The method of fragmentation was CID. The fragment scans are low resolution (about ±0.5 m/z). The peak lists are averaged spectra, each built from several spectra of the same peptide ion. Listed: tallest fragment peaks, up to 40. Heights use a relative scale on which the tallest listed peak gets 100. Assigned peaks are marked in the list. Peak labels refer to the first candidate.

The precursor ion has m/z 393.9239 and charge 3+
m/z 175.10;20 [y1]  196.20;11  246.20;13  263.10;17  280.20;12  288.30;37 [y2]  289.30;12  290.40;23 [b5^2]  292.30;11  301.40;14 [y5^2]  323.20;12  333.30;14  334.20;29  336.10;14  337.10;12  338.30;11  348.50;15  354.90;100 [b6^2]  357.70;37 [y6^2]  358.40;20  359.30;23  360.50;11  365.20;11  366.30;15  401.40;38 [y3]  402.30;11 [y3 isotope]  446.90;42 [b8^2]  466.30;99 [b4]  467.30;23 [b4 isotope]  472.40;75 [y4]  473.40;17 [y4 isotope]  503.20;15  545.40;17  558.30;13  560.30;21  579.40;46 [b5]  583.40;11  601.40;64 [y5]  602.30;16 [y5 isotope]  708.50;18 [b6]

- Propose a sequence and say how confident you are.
  RIPVIEALLR
Match probability: 99%
Other candidates: none

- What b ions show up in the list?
  b4, b5, b6 and b8.